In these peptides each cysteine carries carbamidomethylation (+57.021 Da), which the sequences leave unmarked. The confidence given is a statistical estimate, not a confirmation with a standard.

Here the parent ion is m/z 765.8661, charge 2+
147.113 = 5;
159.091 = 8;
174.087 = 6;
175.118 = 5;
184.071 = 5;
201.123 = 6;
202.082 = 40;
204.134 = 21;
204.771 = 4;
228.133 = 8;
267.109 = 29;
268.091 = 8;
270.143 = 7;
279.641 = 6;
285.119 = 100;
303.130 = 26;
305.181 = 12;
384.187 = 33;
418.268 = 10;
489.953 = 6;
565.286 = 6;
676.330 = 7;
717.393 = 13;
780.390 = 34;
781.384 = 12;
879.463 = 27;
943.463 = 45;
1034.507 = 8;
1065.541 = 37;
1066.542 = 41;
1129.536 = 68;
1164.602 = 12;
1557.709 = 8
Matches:
  NSTVWYSQM[Oxidation]LTGK | confident
Mods: oxidation on M9
Chemical formula: C67H103N17O22S
Monoisotopic mass: 1529.7184 Da
Precursor error: -0.5 ppm
Matched intensity: 82%
Bonds covered: 9 of 12
Source protein: beta-lactamase (Bd3212, Q6MIE8)
Residues: 128-140
Organism: Bdellovibrio bacteriovorus
Fragment matches: 147.113 y1, 204.134 y2, 305.181 y3, 418.268 y4, 780.390 y7, 943.463 y8, 1129.536 y9, 202.082 b2, 303.130 b3, 676.330 y6-NH3, 879.463 y8-CH4SO, 1065.541 y9-CH4SO, 1164.602 y10-CH4SO, 184.071 b2-H2O, 285.119 b3-H2O, 384.187 b4-H2O, 174.087 a2, 201.123 int(TV), 159.091 Imm-W, 1066.542 y9-CH4SO isotope

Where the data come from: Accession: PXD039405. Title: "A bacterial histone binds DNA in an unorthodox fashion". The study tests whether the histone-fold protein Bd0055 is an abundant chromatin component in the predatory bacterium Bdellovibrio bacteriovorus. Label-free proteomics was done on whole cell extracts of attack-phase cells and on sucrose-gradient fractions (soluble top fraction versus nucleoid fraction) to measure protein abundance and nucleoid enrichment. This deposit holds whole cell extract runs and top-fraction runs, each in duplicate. The sample: organism: Bdellovibrio bacteriovorus; material: cells; extract: whole cell extract; method: Q Exactive, HCD, 120 min gradient. Proteolysis: trypsin. Precursors were fragmented using HCD.